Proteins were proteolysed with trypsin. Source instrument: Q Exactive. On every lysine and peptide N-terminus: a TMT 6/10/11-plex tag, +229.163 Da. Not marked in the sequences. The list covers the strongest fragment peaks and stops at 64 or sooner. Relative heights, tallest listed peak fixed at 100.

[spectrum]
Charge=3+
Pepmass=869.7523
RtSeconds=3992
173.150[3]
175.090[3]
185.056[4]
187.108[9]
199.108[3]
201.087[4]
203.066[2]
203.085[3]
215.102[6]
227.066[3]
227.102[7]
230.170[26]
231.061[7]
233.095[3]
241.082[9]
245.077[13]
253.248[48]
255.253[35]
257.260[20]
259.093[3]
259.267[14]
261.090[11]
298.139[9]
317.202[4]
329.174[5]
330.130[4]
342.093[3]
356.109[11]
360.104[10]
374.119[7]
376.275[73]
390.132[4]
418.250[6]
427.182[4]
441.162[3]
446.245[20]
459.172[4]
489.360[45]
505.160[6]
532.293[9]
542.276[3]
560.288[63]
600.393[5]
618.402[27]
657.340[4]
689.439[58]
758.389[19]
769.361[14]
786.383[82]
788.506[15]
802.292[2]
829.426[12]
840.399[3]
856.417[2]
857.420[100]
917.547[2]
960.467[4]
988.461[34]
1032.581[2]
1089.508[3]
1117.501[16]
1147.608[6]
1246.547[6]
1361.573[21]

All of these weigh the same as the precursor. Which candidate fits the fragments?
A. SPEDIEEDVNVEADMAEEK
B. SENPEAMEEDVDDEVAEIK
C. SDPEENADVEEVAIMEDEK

(B)
The b and y ions that match come to 2 for A, 18 for B and 2 for C.

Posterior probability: 0.99
Interpreted peaks: 857.420 = b6 | 786.383 = b5 | 376.275 = y1 | 560.288 = b3 | 689.439 = y4 | 489.360 = y2 | 988.461 = b7 | 618.402 = y3 | 230.170 = whole tag | 1361.573 = b10 | 446.245 = b2 | 758.389 = a5 | 1117.501 = b8 | 788.506 = y5 | 769.361 = b5-NH3 | 245.077 = ED internal | 829.426 = a6 | 261.090 = ME internal | 356.109 = EED-H2O internal | 360.104 = DDE internal | 241.082 = EE-H2O internal | 298.139 = PEA internal | 187.108 = DV-CO internal | 532.293 = a3 | 231.061 = DD internal | 227.102 = PE internal | 374.119 = EED internal | 505.160 = MEED internal | 1246.547 = b9 | 418.250 = a2 | 1147.608 = y8 | 215.102 = DV internal | 600.393 = y3-H2O | 657.340 = b4 | 317.202 = b1 | 960.467 = a7 | 330.130 = DVD internal | 201.087 = EA internal | 390.132 = MEE internal | 459.172 = EDVD internal | 259.093 = EE internal | 342.093 = DDE-H2O internal | 175.090 = AM-CO internal | 203.085 = AM internal | 227.066 = ED-H2O internal | 233.095 = ME-CO internal | 1089.508 = a8 | 840.399 = b6-NH3 | 199.108 = PE-CO internal | 542.276 = b3-H2O | 203.066 = DD-CO internal | 1032.581 = y7 | 917.547 = y6